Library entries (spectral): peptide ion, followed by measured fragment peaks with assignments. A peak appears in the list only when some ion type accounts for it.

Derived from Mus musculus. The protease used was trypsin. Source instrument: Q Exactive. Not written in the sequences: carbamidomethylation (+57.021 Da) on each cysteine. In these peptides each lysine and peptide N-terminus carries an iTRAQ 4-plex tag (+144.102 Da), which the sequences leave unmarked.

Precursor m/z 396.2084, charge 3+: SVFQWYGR
101.071; 121 Imm-Q
112.087; 49 Imm-R-NH3
120.081; 999 Imm-F
136.076; 553 Imm-Y
145.108; 234 tag ion
158.092; 190 y1-NH3
159.092; 698 Imm-W
175.119; 446 y1
204.146; 64 a1
215.114; 109 y2-NH3
221.091; 37 internal-YG
232.140; 655 b1
303.214; 153 a2
313.199; 68 b2-H2O
331.210; 449 b2
378.175; 82 y3-NH3
450.282; 165 a3
478.279; 159 b3
581.282; 181 y4
606.337; 38 b4
692.315; 81 y5-NH3
ID confidence: 95%

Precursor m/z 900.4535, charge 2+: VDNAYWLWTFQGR
101.071; 163 Imm-Q
120.081; 979 Imm-F
136.076; 766 Imm-Y
145.108; 999 tag ion
158.092; 260 y1-NH3
159.092; 489 Imm-W
175.119; 858 y1
216.183; 192 a1
232.140; 195 y2
244.178; 216 b1
343.172; 155 y3-NH3
359.205; 422 b2
445.253; 146 a3
473.247; 677 b3
507.267; 154 y4
516.291; 353 a4
544.285; 883 b4
608.317; 160 y5
679.352; 199 a5
707.350; 381 b5
794.393; 345 y6
907.476; 251 y7
908.484; 272 y7 isotope
1093.557; 264 y8
ID confidence: 99%

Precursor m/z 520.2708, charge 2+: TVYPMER
136.076; 176 Imm-Y
145.109; 555 tag ion
158.092; 170 y1-NH3
175.119; 999 y1
218.162; 305 a1
246.157; 403 b1
287.135; 128 y2-NH3
345.226; 264 b2
358.142; 135 internal-PME
480.294; 155 a3
508.289; 382 b3
515.228; 466 y4-NH3
532.254; 673 y4
678.293; 145 y5-NH3
695.319; 443 y5
794.387; 553 y6
ID confidence: 95%

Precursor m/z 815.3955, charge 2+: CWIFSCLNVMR
120.081; 940 Imm-F
145.108; 427 tag ion
159.092; 337 Imm-W
175.119; 579 y1
277.144; 567 a1
289.133; 144 y2-NH3
305.140; 999 b1
388.164; 124 internal-CLN
463.225; 132 a2
491.219; 504 b2
576.310; 127 a3
604.303; 289 b3
632.357; 142 y5
792.388; 120 y6
879.416; 377 y7
1026.484; 764 y8
1139.569; 393 y9
1325.649; 455 y10
ID confidence: 99%

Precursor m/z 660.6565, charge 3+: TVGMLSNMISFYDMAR
104.053; 187 Imm-M
120.081; 226 Imm-F
136.076; 81 Imm-Y
145.109; 36 tag ion
158.092; 42 y1-NH3
175.119; 195 y1
201.123; 30 internal-LS
202.082; 59 internal-SN
207.113; 161 internal-SF-CO
218.162; 29 a1
229.129; 72 y2-NH3
235.108; 72 internal-SF
246.156; 117 b1
279.097; 47 internal-YD
345.225; 75 b2
360.170; 57 y3-NH3
374.252; 51 a3
377.196; 419 y3
402.247; 300 b3
426.166; 62 internal-FYD
475.196; 35 y4-NH3
492.223; 136 y4
505.293; 176 a4
513.198; 70 internal-SFYD
533.288; 682 b4
618.377; 48 a5
638.261; 34 y5-NH3
646.372; 361 b5
655.287; 269 y5
715.393; 269 b6-H2O
733.403; 239 b6
802.355; 221 y6
819.452; 70 a7
829.437; 229 b7-H2O
847.447; 541 b7
872.369; 28 y7-NH3
889.387; 999 y7
950.492; 30 a8
978.487; 139 b8
1002.472; 243 y8
1133.511; 30 y9
ID confidence: 99%